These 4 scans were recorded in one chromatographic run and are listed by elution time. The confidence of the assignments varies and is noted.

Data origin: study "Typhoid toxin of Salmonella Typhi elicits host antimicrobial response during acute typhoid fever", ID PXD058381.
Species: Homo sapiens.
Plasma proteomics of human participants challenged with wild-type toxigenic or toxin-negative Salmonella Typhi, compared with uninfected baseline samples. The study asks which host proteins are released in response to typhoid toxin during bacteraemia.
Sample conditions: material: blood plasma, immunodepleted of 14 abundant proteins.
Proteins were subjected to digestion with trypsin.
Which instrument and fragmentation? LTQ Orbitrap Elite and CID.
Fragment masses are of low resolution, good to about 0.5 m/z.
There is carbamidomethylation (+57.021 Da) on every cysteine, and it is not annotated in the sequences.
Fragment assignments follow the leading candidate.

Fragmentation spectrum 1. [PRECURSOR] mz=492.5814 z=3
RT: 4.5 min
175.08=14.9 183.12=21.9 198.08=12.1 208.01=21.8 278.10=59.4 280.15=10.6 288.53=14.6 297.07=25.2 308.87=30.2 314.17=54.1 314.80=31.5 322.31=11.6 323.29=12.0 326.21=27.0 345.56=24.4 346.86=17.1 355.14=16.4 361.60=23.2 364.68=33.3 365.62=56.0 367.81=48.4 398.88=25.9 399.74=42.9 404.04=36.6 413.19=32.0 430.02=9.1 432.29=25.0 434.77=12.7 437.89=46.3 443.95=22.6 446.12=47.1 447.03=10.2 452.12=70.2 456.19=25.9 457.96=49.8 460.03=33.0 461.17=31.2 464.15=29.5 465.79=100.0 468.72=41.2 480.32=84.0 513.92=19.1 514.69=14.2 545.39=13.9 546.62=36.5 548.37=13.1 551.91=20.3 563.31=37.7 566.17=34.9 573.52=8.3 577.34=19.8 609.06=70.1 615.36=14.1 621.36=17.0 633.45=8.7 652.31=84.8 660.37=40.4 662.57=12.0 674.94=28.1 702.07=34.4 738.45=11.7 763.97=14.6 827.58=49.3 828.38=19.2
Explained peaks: nothing assigned
Suggested sequence: no confident match

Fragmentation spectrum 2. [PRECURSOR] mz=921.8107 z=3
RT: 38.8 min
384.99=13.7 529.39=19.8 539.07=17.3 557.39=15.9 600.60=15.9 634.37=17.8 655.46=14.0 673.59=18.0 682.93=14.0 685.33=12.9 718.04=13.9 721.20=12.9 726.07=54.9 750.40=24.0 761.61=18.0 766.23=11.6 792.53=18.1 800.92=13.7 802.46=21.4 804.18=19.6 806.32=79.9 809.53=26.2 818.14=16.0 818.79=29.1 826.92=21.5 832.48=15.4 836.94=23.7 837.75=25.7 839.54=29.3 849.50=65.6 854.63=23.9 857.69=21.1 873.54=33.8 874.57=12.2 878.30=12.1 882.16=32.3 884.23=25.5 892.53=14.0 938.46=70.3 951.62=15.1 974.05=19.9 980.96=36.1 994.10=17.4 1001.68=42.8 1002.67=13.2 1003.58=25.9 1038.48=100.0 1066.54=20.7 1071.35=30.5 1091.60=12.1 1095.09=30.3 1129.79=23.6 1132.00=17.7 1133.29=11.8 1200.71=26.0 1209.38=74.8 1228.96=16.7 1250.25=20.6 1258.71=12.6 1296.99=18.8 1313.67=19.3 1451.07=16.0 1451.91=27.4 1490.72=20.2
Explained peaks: 529.39 = y5; 600.60 = y6; 802.46 = y8; 873.54 = y9; 1001.68 = y10; 1129.79 = y11; 726.07 = y14^2+; 761.61 = y15^2+; 938.46 = y18^2+; 1038.48 = y20^2+; 806.32 = y23^3+; 839.54 = y24^3+; 1313.67 = b12; 818.14 = b15^2+; 882.16 = b16^2+; 874.57 = y9 isotope
Suggested sequence: FTVNNLAEPQKAPSHQQATTAGSPLR - fairly confident

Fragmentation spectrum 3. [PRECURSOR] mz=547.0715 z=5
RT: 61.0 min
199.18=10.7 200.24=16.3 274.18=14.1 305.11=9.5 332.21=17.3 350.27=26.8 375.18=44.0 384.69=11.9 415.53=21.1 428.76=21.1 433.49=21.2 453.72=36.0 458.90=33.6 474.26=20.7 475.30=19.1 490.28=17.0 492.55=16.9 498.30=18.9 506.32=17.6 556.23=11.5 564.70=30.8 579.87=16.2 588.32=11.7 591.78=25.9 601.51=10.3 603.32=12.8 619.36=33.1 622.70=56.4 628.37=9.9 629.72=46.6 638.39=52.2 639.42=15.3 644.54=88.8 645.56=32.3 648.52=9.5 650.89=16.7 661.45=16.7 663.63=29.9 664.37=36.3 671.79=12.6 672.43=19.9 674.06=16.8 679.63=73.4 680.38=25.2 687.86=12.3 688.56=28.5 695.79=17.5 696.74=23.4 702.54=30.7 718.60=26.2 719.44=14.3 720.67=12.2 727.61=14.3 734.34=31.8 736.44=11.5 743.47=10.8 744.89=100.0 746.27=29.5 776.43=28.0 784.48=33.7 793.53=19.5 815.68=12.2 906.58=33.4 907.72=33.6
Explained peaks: 784.48 = y6; 679.63 = y11^2+; 564.70 = b10^2+; 638.39 = b11^2+; 687.86 = b12^2+; 744.89 = b13^2+
Suggested sequence: CPFPSRPDNGFVNYPAKPTLYYK - fairly confident

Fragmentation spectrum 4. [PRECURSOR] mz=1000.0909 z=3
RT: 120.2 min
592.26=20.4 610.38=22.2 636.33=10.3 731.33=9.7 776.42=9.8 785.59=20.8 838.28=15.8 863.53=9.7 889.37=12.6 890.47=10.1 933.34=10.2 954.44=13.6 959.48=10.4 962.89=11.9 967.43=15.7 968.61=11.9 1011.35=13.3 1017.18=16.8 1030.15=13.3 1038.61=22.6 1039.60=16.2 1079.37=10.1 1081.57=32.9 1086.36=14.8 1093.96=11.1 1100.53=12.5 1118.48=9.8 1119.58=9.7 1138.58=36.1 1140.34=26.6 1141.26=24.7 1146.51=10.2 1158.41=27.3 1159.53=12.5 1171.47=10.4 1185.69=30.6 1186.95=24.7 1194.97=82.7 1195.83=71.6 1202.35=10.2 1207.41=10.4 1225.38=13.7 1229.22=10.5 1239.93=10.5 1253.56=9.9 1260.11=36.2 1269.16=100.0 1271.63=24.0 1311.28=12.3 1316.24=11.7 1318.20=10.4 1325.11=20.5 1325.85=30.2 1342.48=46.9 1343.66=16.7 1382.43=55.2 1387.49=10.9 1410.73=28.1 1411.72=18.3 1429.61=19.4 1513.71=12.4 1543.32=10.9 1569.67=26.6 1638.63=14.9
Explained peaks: 610.38 = y5; 838.28 = y7; 967.43 = y8; 1038.61 = y9; 1185.69 = y10; 1429.61 = y12; 1011.35 = b9; 1158.41 = b10; 1271.63 = b11; 1342.48 = b12; 1569.67 = b14; 785.59 = b14^2+; 1138.58 = b20^2+; 1194.97 = b21^2+; 1325.11 = b23^2+; 1382.43 = b24^2+; 1410.73 = b25^2+; 592.26 = y5-H2O; 1253.56 = b11-H2O; 776.42 = b14-H2O^2+; 1316.24 = b23-H2O^2+; 968.61 = y8 isotope; 1039.60 = y9 isotope; 1159.53 = b10 isotope; 1343.66 = b12 isotope
Suggested sequence: DTTCSSCQAFLANLDEFAEDIFLNGC - fairly confident